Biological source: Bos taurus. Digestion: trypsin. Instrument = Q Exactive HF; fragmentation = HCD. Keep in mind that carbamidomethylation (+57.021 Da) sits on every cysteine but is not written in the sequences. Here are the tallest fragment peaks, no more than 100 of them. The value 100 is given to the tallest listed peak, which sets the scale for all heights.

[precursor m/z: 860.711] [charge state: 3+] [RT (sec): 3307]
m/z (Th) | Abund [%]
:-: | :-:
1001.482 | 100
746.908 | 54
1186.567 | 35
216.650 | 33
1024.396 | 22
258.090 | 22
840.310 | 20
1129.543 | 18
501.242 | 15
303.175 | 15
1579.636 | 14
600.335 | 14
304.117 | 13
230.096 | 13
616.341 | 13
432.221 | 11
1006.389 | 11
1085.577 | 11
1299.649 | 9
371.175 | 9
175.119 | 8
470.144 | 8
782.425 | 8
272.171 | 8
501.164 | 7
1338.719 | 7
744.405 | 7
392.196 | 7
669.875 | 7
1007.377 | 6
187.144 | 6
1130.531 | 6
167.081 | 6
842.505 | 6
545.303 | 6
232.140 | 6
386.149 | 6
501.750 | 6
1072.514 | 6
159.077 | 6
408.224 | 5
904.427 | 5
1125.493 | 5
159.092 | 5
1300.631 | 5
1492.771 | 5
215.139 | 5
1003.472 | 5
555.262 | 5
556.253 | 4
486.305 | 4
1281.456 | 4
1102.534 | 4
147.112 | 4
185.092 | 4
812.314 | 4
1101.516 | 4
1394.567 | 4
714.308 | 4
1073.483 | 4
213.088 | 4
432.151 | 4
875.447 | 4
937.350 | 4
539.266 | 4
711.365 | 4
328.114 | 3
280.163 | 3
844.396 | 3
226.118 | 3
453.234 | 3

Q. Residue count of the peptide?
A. Its length is 24 residues.

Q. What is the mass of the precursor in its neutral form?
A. In daltons, 2579.111, from (m/z − 1.00728) × 3.

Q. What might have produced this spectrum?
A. CGDHPCLPSPCLGGAPCQALEAGR - very strong

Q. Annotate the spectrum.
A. {"y9": 1001.482, "y12": 1186.567, "b9": 1024.396, "internal-PC": 258.090, "b7": 840.310, "y11": 1129.543, "y9(2+)": 501.242, "y3": 303.175, "b15": 1579.636, "internal-PC-CO": 230.096, "y6": 616.341, "y4": 432.221, "b9-H2O": 1006.389, "y13": 1299.649, "internal-PCL": 371.175, "y1": 175.119, "b4": 470.144, "y7": 744.405, "internal-PS-H2O": 167.081, "y5": 545.303, "y2": 232.140, "internal-PCQ": 386.149, "y10": 1072.514, "y8": 904.427, "internal-PCLPS": 555.262, "internal-PCLGGA": 556.253, "internal-PS": 185.092, "a7": 812.314, "b12": 1394.567, "b8": 937.350, "internal-GAP": 226.118}

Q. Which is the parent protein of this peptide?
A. Agrin (AGRN, A0A3Q1LTY7), residues 1571 to 1594.

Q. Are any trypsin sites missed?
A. No, none.

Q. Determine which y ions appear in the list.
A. y1, y2, y3, y4, y5, y6, y7, y8, y9, y10, y11, y12 and y13.

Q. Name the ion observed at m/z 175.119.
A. Ion: y1. m/z: 175.119. Corresponds to the last residue (R), charge 1+.